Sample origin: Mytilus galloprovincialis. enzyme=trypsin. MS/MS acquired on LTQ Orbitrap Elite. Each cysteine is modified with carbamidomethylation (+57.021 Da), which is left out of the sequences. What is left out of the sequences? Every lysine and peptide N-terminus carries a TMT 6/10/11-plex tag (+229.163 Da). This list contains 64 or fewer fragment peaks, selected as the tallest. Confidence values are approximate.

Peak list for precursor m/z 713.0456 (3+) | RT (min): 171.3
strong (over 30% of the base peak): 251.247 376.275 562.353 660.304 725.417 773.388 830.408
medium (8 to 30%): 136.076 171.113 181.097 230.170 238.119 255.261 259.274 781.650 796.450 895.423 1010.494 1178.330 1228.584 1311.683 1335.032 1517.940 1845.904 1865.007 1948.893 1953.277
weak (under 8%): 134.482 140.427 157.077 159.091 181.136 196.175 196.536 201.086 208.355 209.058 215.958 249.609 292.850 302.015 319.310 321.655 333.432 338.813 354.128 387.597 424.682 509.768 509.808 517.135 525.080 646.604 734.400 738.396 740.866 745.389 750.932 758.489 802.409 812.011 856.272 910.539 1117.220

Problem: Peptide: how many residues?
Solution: 15 residues.

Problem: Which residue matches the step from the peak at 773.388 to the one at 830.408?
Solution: For a gap of 57.020, the match is glycine (G), with residue mass 57.021.

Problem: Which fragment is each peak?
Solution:
* 376.275 = y1 +K
* 562.353 = y2 +W
* 725.417 = y3 +Y
* 796.450 = y4 +A
* 660.304 = b4
* 773.388 = b5 +I
* 830.408 = b6 +G
* 1228.584 = b10
* 1010.494 = b8-H2O
* 745.389 = a5
* 802.409 = a6
* 171.113 = int. IG
* 201.086 = int. AE
* 136.076 = imm. Y
* 159.091 = imm. W
* 230.170 = intact tag

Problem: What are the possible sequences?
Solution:
- EADDIGPTAELAYWK	secure, 99%

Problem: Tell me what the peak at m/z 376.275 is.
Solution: Identity of m/z 376.275: y1 - the last residue (K), charge 1+.